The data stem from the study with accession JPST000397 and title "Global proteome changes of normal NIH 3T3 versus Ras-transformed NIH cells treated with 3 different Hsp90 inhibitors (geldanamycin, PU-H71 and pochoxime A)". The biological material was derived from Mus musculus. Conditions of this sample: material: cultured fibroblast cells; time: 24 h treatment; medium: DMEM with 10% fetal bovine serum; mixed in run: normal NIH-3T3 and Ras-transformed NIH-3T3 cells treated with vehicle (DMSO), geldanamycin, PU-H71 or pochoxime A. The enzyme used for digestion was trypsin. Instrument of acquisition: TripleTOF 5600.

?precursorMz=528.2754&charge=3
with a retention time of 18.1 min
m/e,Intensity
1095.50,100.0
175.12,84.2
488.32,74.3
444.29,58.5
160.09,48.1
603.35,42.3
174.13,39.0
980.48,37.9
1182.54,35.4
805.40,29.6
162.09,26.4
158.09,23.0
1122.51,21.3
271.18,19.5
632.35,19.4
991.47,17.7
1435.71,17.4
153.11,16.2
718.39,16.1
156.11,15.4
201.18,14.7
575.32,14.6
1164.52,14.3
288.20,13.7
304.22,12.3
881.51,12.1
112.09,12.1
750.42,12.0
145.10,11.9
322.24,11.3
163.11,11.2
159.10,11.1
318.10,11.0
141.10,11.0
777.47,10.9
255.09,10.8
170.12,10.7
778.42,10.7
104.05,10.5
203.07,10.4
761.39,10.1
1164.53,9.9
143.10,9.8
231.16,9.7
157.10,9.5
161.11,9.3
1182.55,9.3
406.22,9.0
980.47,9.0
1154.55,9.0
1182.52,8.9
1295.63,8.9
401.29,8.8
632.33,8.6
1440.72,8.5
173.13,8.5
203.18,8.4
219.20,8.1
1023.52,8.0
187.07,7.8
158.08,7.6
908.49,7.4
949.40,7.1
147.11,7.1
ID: (+304.21)-RMGESDDSILR [0.99]
PTMs: an iTRAQ 8-plex tag on the N-terminus | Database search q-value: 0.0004 | Residues whose order the peaks leave open: G3-E4, S5-D6
Marked peaks:
  104.05 Imm-M
  112.09 Imm-R-NH3
  158.09 y1-NH3
  175.12 y1
  187.07 int GE
  203.07 int SD
  231.16 b1²⁺
  271.18 y2-NH3
  288.20 y2
  318.10 int SDD
  401.29 y3
  488.32 y4
  603.35 y5
  632.35 b3-NH3
  750.42 a4
  761.39 b4-NH3
  778.42 b4
  805.40 y7
  980.48 b6
  991.47 y9
  1095.50 b7
  1122.51 y10
  1154.55 a8
  1164.53 b8-H2O
  1182.54 b8
  1295.63 b9